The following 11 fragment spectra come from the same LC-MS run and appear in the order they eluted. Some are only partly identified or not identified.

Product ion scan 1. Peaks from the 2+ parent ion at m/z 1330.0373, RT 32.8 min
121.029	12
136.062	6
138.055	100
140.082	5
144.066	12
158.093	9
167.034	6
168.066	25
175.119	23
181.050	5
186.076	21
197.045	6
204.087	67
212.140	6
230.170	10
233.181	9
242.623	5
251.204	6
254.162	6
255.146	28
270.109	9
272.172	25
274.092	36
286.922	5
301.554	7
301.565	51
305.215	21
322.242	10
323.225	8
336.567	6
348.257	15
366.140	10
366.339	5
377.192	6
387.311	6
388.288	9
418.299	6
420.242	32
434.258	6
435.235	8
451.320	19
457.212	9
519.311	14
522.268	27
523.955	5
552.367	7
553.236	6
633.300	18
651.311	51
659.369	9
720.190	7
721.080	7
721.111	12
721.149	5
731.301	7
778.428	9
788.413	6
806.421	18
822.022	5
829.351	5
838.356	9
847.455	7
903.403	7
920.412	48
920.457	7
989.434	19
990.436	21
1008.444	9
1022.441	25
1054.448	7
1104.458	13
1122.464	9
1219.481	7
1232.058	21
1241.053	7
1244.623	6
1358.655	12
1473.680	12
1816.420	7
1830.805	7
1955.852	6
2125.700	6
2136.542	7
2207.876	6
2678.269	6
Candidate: [TMTpro]-DVGTEPRS[Phospho]DDDS[Phospho]PGDESYPR isolated at M+1 95%
Cleavages seen: 9 of 19
Peak labels: 158.093 is y1-NH3; 175.119 is y1; 254.162 is y2-H2O; 255.146 is y2-NH3; 270.109 is internal-PGD; 272.172 is y2; 305.215 is tag ion; 420.242 is b1; 435.235 is y3; 519.311 is b2; 522.268 is y4; 633.300 is y5-H2O; 651.311 is y5; 659.369 is b4-H2O; 778.428 is a5; 788.413 is b5-H2O; 806.421 is b5; 920.412 is y8; 989.434 is y9-H3PO4; 990.436 is y9-H3PO4 iso1; 1104.458 is y10-H3PO4; 1219.481 is y11-H3PO4; 1358.655 is b10-H3PO4; 1473.680 is b11-H3PO4

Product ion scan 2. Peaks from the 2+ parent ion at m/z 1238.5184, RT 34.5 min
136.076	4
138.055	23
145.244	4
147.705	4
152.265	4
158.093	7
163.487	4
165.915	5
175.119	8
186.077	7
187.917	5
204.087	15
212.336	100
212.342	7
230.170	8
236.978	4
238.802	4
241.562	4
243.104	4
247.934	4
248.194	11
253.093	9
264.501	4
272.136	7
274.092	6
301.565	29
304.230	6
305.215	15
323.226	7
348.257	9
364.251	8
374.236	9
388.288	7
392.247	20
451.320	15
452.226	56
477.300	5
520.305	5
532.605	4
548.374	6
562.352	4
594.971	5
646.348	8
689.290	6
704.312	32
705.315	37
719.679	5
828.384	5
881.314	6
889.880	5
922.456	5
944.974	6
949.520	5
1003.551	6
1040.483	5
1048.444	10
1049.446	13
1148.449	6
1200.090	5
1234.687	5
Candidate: [TMTpro]-SQGS[Phospho]FEYQDTQDHDYGGR isolated at M+2 85%
Cleavages seen: 6 of 17
Peak labels: 136.076 is Y immonium; 158.093 is y1-NH3; 175.119 is y1; 272.136 is y3-NH3; 305.215 is tag ion; 364.251 is a1; 392.247 is b1; 452.226 is y4; 520.305 is b2; 646.348 is b4-H3PO4; 704.312 is y6; 705.315 is y6 iso1; 922.456 is b6-H3PO4; 1048.444 is y9; 1049.446 is y9 iso1

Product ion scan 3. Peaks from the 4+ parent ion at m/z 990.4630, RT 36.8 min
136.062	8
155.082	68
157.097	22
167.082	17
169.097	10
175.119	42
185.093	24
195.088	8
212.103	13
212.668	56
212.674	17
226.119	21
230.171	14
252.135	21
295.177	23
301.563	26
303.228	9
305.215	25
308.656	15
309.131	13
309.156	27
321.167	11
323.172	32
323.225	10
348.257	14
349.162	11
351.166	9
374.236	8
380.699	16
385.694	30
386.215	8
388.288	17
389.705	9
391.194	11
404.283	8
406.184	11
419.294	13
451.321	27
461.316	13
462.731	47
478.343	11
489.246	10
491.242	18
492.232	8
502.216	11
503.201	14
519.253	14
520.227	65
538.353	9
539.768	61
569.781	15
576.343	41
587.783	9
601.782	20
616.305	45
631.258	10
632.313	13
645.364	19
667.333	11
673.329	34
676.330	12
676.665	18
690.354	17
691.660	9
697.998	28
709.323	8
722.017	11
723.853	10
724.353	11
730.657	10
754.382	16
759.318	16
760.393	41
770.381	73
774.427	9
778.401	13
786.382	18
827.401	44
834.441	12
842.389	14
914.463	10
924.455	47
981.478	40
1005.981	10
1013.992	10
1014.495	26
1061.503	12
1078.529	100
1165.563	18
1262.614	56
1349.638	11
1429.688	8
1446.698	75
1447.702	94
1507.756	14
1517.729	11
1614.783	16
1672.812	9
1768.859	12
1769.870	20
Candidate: [TMTpro]-RDS[Phospho]DM[Oxidation]ASHIQQPGGHGNPGPAPSPSPGPGPGPGASER isolated at M+2 50%; alternatively [TMTpro]-RDSDM[Oxidation]AS[Phospho]HIQQPGGHGNPGPAPSPSPGPGPGPGASER isolated at M+2 45%
The doubt is over which residue is modified.
Peak labels for the leading candidate: 155.082 is internal-PG; 157.097 is internal-PS-CO; 167.082 is internal-PS-H2O; 169.097 is internal-PA; 175.119 is y1; 185.093 is internal-PS; 195.088 is internal-GH; 212.103 is internal-NP; 226.119 is internal-QP; 252.135 is internal-PGP; 305.215 is tag ion; 308.656 is y6^2; 309.131 is internal-HGN; 309.156 is internal-PGPG; 323.172 is internal-PGPA; 349.162 is internal-PGGH; 380.699 is b4-H3PO4^2; 385.694 is y8^2; 391.194 is y3; 406.184 is internal-HGNP; 461.316 is b1; 462.731 is y10^2; 491.242 is y11^2; 503.201 is b5^2; 519.253 is y5; 520.227 is internal-PGGHGN; 539.768 is y12^2; 576.343 is b2; 601.782 is b8-H3PO4^2; 616.305 is y6; 645.364 is b3-H3PO4; 673.329 is y7; 723.853 is y16^2; 724.353 is y16^2 iso1; 760.393 is b4-H3PO4; 770.381 is y8; 786.382 is b11-H3PO4^2; 827.401 is y9; 924.455 is y10; 981.478 is y11; 1061.503 is y12-NH3; 1078.529 is y12; 1165.563 is y13; 1262.614 is y14; 1349.638 is y15; 1446.698 is y16; 1447.702 is y16 iso1; 1517.729 is y17; 1614.783 is y18; 1768.859 is y20; 1769.870 is y20 iso1

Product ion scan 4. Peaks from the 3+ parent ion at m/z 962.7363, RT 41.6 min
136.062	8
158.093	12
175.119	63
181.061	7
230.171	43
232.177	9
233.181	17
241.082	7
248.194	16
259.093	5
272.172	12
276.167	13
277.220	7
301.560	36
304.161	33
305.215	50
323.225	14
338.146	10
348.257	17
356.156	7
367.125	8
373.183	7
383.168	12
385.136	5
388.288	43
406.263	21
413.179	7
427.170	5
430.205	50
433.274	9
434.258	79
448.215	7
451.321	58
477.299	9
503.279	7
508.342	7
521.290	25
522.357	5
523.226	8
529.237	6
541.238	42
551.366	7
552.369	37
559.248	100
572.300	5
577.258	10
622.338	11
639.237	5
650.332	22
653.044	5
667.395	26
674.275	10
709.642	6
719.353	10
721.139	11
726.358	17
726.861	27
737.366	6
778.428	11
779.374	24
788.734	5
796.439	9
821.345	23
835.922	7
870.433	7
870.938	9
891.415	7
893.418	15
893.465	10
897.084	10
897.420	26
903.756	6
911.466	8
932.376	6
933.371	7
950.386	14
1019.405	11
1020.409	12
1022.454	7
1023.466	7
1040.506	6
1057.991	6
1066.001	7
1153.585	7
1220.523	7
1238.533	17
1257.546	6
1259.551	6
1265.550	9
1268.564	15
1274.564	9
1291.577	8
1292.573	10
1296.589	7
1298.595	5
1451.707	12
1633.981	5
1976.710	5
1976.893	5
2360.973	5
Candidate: [TMTpro]-ESEENETDK[TMTpro]S[Phospho]EFDEGS[Phospho]ER isolated at M+1 98%
Cleavages seen: 10 of 17
Peak labels: 158.093 is y1-NH3; 175.119 is y1; 304.161 is y2; 305.215 is tag ion; 373.183 is y3-H3PO4; 406.263 is a1; 430.205 is y4-H3PO4; 434.258 is b1; 503.279 is b2-H2O; 521.290 is b2; 559.248 is y5-H3PO4; 622.338 is a3; 650.332 is b3; 674.275 is y6-H3PO4; 778.428 is internal-ETDK[TMTpro]; 779.374 is b4; 821.345 is y7-H3PO4; 835.922 is b9^2; 870.433 is b10-H3PO4^2; 870.938 is b10-H3PO4^2 iso1; 893.418 is b5; 932.376 is y12^2; 950.386 is y8-H3PO4; 1022.454 is b6; 1023.466 is b6 iso1; 1066.001 is b13-H3PO4^2; 1220.523 is b8-H2O; 1238.533 is b8

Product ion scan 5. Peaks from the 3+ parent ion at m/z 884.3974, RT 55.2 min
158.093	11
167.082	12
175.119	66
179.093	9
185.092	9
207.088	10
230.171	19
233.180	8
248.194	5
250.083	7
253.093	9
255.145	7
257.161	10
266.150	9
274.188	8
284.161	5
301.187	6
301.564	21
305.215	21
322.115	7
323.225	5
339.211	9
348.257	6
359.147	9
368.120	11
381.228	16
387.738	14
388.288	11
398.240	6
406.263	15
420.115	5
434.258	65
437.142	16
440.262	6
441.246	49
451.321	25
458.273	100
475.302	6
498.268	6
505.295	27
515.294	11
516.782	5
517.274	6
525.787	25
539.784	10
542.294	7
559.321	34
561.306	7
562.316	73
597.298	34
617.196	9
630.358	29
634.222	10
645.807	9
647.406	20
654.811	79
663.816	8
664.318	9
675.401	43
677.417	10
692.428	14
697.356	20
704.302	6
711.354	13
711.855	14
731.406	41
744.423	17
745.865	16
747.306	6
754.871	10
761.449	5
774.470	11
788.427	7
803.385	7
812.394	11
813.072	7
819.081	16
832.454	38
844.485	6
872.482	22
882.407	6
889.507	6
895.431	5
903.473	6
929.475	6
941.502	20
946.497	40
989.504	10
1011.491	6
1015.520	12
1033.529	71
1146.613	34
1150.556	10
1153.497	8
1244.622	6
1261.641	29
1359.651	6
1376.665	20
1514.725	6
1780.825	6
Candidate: [TMTpro]-EAGLS[Phospho]QS[Phospho]HDDLSNTTATPSVR isolated at M+1 99%
Cleavages seen: 16 of 20
Peak labels: 158.093 is y1-NH3; 167.082 is internal-PS-H2O; 175.119 is y1; 185.092 is internal-PS; 253.093 is internal-HD; 257.161 is y2-NH3; 266.150 is internal-PSV-H2O; 274.188 is y2; 284.161 is internal-PSV; 305.215 is tag ion; 368.120 is internal-HDD; 406.263 is a1; 434.258 is b1; 440.262 is y4-H2O; 441.246 is y4-NH3; 458.273 is y4; 505.295 is b2; 542.294 is y5-NH3; 559.321 is y5; 562.316 is b3; 630.358 is y6; 647.406 is a4; 675.401 is b4; 731.406 is y7; 744.423 is b5-H3PO4; 832.454 is y8; 872.482 is b6-H3PO4; 929.475 is y9-NH3; 946.497 is y9; 1015.520 is y10-H2O; 1033.529 is y10; 1146.613 is y11; 1244.622 is y12-NH3; 1261.641 is y12; 1359.651 is y13-NH3; 1376.665 is y13

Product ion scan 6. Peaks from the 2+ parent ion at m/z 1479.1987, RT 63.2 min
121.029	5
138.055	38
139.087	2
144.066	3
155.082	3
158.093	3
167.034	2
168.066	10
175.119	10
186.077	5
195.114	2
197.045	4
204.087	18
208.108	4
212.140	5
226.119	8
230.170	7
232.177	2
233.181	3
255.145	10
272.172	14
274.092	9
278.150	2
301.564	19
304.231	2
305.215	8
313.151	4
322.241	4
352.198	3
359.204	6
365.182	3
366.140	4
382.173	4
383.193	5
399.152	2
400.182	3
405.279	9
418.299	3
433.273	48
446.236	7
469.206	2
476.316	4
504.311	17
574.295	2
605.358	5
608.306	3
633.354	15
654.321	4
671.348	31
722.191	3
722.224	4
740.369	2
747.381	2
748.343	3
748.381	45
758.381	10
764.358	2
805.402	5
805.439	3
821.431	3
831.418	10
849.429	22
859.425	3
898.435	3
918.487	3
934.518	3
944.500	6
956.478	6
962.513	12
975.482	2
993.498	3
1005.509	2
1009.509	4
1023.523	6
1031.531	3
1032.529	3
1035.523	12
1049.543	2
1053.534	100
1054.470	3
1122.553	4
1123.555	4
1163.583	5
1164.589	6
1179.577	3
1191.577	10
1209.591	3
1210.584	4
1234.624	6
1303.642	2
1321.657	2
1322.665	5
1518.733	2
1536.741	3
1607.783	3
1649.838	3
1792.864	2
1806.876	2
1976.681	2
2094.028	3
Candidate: [TMTpro]-QAEDTISNASSQLSS[Phospho]PPTSPQSSPR isolated at M+1 95%
Cleavages seen: 22 of 24
Peak labels: 158.093 is y1-NH3; 175.119 is y1; 195.114 is internal-PP; 226.119 is internal-PQ; 255.145 is y2-NH3; 272.172 is y2; 305.215 is tag ion; 313.151 is internal-SPQ; 359.204 is y3; 383.193 is internal-PPTS; 400.182 is internal-SPQS; 405.279 is a1; 433.273 is b1; 446.236 is y4; 476.316 is a2; 504.311 is b2; 574.295 is y5; 605.358 is a3; 608.306 is internal-PPTSPQ; 633.354 is b3; 654.321 is y6-NH3; 671.348 is y6; 740.369 is y7-H2O; 748.381 is b4; 758.381 is y7; 821.431 is a5; 831.418 is b5-H2O; 849.429 is b5; 859.425 is y8; 934.518 is a6; 944.500 is b6-H2O; 956.478 is y9; 962.513 is b6; 1031.531 is b7-H2O; 1032.529 is b7-H2O iso1; 1035.523 is y10-H2O; 1049.543 is b7; 1053.534 is y10; 1122.553 is y11-H3PO4; 1123.555 is y11-H3PO4 iso1; 1163.583 is b8; 1164.589 is b8 iso1; 1209.591 is y12-H3PO4; 1210.584 is y12-H3PO4 iso1; 1234.624 is b9; 1303.642 is b10-H2O; 1321.657 is b10; 1322.665 is y13-H3PO4; 1518.733 is b12-H2O; 1536.741 is b12; 1649.838 is b13

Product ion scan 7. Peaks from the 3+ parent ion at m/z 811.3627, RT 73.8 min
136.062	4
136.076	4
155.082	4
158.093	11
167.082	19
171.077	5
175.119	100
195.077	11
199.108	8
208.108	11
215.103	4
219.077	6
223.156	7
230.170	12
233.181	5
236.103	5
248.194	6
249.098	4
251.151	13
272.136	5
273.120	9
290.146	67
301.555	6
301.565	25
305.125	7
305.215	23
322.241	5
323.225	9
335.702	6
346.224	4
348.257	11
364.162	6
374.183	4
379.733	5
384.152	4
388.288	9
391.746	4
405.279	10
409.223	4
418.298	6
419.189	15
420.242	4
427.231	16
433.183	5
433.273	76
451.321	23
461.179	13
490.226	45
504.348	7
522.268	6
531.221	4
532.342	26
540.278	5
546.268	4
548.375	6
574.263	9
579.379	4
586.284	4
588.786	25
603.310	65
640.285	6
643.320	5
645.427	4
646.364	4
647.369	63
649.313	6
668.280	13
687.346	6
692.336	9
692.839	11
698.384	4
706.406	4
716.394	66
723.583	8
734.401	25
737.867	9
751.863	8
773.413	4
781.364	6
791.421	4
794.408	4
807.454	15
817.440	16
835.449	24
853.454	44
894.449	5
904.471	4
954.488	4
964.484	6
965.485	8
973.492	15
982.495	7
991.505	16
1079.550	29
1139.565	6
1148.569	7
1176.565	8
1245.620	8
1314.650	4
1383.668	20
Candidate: [TMTpro]-QVN[Deamidated]S[Phospho]T[Phospho]SSPSPEHLLAEDR 75%; alternatively [TMTpro]-QVNSTSS[Phospho]PS[Phospho]PEHLLAEDR isolated at M+1 10%
Peak labels for the leading candidate: 158.093 is y1-NH3; 175.119 is y1; 215.103 is internal-VN[Deamidated]; 223.156 is internal-HL-CO; 251.151 is internal-HL; 272.136 is y2-H2O; 273.120 is y2-NH3; 290.146 is y2; 305.215 is tag ion; 364.162 is internal-PEH; 405.279 is a1; 419.189 is y3; 427.231 is y7^2; 433.273 is b1; 490.226 is y4; 504.348 is a2; 532.342 is b2; 540.278 is y9^2; 586.284 is y5-NH3; 603.310 is y5; 647.369 is b3; 698.384 is y6-H2O; 716.394 is y6; 835.449 is y7-H2O; 853.454 is y7; 964.484 is y8-H2O; 982.495 is y8; 1079.550 is y9; 1148.569 is y10-H2O; 1245.620 is y11-H2O

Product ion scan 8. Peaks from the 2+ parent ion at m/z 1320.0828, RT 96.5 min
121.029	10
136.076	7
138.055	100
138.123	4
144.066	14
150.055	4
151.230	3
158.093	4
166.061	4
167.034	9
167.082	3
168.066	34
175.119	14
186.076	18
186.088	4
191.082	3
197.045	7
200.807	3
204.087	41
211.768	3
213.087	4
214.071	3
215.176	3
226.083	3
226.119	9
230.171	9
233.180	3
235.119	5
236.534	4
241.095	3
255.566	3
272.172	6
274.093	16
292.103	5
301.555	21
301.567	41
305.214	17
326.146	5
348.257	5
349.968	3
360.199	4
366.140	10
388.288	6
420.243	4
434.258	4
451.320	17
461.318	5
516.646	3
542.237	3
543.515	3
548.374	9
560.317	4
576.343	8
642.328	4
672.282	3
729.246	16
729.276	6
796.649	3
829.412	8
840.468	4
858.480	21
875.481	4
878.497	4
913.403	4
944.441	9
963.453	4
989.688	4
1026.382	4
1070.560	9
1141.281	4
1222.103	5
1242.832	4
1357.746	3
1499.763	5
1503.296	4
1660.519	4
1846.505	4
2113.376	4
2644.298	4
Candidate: [TMTpro]-RDS[Phospho]S[Phospho]DDWEIPDGQITVGQR isolated at M+1 70%
Peak labels: 158.093 is y1-NH3; 175.119 is y1; 305.214 is tag ion; 360.199 is y3; 461.318 is b1; 560.317 is y5; 576.343 is b2; 840.468 is y8-H2O; 858.480 is y8; 1070.560 is y10

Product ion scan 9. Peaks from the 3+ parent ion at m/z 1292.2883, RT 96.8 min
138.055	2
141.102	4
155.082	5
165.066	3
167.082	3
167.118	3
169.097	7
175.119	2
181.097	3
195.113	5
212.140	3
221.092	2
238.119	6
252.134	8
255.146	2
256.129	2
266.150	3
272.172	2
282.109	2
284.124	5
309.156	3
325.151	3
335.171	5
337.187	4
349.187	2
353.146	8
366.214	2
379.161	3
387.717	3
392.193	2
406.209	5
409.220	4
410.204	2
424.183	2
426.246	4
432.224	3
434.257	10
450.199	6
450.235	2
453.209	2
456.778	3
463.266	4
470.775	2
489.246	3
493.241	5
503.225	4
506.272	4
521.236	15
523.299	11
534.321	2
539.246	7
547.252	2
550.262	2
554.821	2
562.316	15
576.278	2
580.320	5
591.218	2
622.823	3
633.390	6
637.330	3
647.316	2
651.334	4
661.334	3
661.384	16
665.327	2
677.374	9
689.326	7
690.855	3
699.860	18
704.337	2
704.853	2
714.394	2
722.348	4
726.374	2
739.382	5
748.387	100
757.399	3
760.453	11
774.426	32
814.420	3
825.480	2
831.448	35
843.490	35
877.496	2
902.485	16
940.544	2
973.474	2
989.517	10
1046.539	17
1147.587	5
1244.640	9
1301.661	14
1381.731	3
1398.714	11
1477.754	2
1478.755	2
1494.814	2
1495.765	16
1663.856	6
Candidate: [TMTpro]-EQVVT[Phospho]PPAASDIPADS[Phospho]PAPAPPGPTGSAGPPGPPGPR isolated at M+1 99%
Cleavages seen: 21 of 36
Peak labels: 141.102 is internal-PA-CO; 155.082 is internal-PG; 167.118 is internal-PP-CO; 169.097 is internal-PA; 175.119 is y1; 195.113 is internal-PP; 238.119 is internal-GPT-H2O; 252.134 is internal-PPG; 255.146 is y2-NH3; 256.129 is internal-GPT; 266.150 is internal-PPA; 272.172 is y2; 284.124 is internal-PAD; 309.156 is internal-GPPG; 337.187 is internal-PPAA; 349.187 is internal-PPGP; 387.717 is y8^2; 406.209 is internal-PGPPG; 409.220 is y4-NH3; 410.204 is internal-PGPTG; 426.246 is y4; 434.257 is b1; 450.235 is internal-PPGPT; 506.272 is y5-NH3; 523.299 is y5; 534.321 is a2; 539.246 is internal-PPAASD; 562.316 is b2; 580.320 is y6; 622.823 is y14^2; 633.390 is a3; 651.334 is y15^2; 661.384 is b3; 677.374 is y7; 690.855 is y16-H2O^2; 699.860 is y16^2; 739.382 is y17-H2O^2; 748.387 is y17^2; 757.399 is y8-NH3; 760.453 is b4; 774.426 is y8; 814.420 is y9-NH3; 831.448 is y9; 843.490 is b5-H3PO4; 902.485 is y10; 940.544 is b6-H3PO4; 989.517 is y11; 1046.539 is y12; 1147.587 is y13; 1244.640 is y14; 1301.661 is y15; 1381.731 is b11-H3PO4; 1398.714 is y16; 1477.754 is y17-H2O; 1478.755 is y17-H2O iso1; 1494.814 is b12-H3PO4; 1495.765 is y17; 1663.856 is y19

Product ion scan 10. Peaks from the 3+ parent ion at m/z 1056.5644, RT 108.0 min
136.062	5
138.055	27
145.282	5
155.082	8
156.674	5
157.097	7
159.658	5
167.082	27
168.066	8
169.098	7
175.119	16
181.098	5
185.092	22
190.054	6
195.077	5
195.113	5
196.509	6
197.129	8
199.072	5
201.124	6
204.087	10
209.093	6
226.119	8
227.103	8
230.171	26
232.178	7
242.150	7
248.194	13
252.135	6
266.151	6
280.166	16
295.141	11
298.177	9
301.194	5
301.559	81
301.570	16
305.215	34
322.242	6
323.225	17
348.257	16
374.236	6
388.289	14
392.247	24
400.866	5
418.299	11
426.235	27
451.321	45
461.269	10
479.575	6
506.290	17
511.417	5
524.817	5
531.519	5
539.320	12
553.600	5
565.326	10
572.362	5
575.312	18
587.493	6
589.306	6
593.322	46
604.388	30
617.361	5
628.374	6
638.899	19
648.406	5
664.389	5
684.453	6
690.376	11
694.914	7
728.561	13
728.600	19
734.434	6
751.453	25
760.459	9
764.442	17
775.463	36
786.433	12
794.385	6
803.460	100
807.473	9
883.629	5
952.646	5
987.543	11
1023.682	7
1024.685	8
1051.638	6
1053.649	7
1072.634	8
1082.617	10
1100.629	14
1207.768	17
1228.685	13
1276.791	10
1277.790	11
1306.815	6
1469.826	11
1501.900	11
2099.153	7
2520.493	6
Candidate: [TMTpro]-SNSPLPSIQLQPQS[Phospho]PSAS[Phospho]K[TMTpro]K[TMTpro] isolated at M+1 95%
Cleavages seen: 11 of 19
Peak labels: 280.166 is internal-SPL-H2O; 298.177 is internal-SPL; 305.215 is tag ion; 392.247 is b1; 426.235 is internal-PSIQ; 451.321 is y1; 506.290 is b2; 539.320 is internal-PSIQL; 565.326 is a3; 575.312 is b3-H2O; 593.322 is b3; 604.388 is y6-H3PO4^2; 690.376 is b4; 775.463 is a5; 786.433 is b5-NH3; 803.460 is b5; 883.629 is y2; 952.646 is y3-H3PO4; 987.543 is b7; 1023.682 is y4-H3PO4; 1024.685 is y4-H3PO4 iso1; 1072.634 is a8; 1082.617 is b8-H2O; 1100.629 is b8; 1207.768 is y6-H3PO4; 1228.685 is b9; 1469.826 is b11

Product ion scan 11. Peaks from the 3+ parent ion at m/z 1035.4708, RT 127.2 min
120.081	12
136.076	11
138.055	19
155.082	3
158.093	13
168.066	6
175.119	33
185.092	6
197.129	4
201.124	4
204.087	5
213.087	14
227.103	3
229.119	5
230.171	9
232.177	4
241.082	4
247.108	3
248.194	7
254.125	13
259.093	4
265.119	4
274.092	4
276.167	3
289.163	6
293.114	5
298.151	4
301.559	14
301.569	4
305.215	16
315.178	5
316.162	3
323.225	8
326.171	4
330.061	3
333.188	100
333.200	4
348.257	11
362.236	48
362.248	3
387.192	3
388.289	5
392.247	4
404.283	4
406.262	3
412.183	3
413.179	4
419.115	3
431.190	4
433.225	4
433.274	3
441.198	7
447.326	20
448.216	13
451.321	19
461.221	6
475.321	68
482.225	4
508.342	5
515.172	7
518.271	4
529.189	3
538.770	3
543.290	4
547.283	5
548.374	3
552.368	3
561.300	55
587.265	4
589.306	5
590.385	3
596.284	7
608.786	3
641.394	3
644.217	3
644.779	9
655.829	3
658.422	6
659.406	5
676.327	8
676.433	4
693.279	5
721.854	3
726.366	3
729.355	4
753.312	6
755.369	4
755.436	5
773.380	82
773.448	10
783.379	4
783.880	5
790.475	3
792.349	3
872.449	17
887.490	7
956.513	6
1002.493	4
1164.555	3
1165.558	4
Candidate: no reliable match

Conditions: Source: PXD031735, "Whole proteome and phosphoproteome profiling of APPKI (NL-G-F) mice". The sample material stems from Mus musculus. Conditions of this sample: material: brain. Digest: trypsin. Precursors were fragmented using HCD; instrument: Q Exactive HF.